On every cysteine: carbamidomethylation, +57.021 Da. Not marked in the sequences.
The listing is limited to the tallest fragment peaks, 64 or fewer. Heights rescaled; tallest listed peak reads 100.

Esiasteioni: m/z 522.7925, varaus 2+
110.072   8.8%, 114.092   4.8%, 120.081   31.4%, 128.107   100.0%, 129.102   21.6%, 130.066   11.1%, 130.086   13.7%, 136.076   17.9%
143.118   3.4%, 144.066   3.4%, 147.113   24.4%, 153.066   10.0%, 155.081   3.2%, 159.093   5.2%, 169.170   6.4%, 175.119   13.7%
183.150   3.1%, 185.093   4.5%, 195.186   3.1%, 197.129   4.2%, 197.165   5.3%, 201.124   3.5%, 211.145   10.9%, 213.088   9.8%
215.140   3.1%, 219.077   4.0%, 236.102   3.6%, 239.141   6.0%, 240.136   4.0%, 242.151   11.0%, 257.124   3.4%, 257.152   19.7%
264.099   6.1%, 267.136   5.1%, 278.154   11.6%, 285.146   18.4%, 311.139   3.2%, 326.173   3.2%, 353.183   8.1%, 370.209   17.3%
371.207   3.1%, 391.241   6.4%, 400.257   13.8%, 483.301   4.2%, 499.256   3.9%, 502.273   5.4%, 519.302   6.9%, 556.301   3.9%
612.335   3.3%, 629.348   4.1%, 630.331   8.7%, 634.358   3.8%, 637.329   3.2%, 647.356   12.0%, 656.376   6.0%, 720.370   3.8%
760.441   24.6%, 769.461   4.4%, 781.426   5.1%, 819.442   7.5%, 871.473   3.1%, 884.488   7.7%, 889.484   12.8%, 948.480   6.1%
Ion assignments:
a1+: 128.107
y1-H2O+: 129.102
y1-NH3+: 130.086
y1+: 147.113
int. LQ: 242.151
int. QQ: 257.124
a2+: 257.152
b2-H2O+: 267.136
y2+: 278.154
b2+: 285.146
int. LQQ: 370.209
y3+: 391.241
int. ELQQ: 499.256
y4-NH3+: 502.273
y4+: 519.302
y5-NH3+: 630.331
y5+: 647.356
y6+: 760.441
y7-H2O+: 871.473
y7+: 889.484
Proposed peptides:
#1 [Acetyl]-LELQQIMK (confidence 0.85)
Modified residues: acetylation on the N-terminus
Molecular formula: C46H81N11O14S
Monoisotopic mass: 1043.5685 Da
Precursor error: +1.8 ppm
Share of listed intensity explained: 54%
Cleavages seen: 7 of 7
From protein: glutamine--fructose-6-phosphate transaminase (isomerizing) (101743496, A0A8R2ALC1)
Position in protein: 304-311
Precursor neutral mass: 1043.570 Da
Order not fixed by the main ion series: none

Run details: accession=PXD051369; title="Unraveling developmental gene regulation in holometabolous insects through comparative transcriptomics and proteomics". Derived from Bombyx mori. Cryo-milled whole animals lysed in LDS/DTT, short NuPAGE gel run, in-gel trypsin digestion, C18 StageTips; 50 cm C18 nanoLC, Orbitrap Exploris 480, positive mode, top-20 DDA; MaxQuant LFQ. Sample conditions: material: whole animal; time: pupa, day 3 post-pupation; stage: pupa. The protein sample was treated with trypsin for digestion. The fragmentation method was HCD, and the measurements were made on Orbitrap Exploris 480.